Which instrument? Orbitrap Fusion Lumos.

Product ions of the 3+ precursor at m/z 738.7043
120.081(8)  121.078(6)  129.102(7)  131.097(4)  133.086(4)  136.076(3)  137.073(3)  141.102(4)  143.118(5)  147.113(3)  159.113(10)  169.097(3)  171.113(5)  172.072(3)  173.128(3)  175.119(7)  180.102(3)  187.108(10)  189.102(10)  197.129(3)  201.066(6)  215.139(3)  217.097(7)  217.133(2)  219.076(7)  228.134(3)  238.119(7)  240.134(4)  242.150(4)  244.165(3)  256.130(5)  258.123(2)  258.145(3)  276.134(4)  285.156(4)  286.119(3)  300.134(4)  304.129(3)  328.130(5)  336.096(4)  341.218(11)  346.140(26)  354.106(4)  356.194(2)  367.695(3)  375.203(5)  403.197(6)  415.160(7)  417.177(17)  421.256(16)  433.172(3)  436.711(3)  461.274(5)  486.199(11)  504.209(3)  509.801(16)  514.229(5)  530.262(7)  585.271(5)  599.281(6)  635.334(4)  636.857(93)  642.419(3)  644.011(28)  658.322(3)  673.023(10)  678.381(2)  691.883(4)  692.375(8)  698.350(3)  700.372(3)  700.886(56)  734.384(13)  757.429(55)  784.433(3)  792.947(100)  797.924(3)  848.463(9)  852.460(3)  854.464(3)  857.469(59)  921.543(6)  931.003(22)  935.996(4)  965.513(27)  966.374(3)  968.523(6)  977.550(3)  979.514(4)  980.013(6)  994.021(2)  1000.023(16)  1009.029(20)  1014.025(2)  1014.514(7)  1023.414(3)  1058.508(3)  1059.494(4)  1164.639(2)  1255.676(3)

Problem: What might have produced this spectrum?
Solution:
1. VSS[Phospho]FEALQPATRIPTDFVR - secure, 98%

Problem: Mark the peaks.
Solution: {"imm. F": 120.081, "a2": 159.113, "b2-H2O": 169.097, "y1": 175.119, "b2": 187.108, "int(LQ)": 242.150, "b3-H3PO4": 256.130, "b3-H2O": 336.096, "b3": 354.106, "y6²⁺": 367.695, "b4-H3PO4": 403.197, "y3": 421.256, "b12-H3PO4²⁺": 635.334, "y11²⁺": 636.857, "y12-NH3²⁺": 692.375, "y12²⁺": 700.886, "y6": 734.384, "y13²⁺": 757.429, "y14-NH3²⁺": 784.433, "y14²⁺": 792.947, "y15²⁺": 857.469, "y16²⁺": 931.003, "y17-H3PO4²⁺": 965.513, "y18-H3PO4²⁺": 1009.029, "y11-NH3": 1255.676}

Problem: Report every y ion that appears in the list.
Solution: y1, y3, y6, y11, y12, y13, y14, y15 and y16.

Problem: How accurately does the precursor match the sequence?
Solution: The m/z should be 738.7033 in theory, so the error is +1.3 ppm.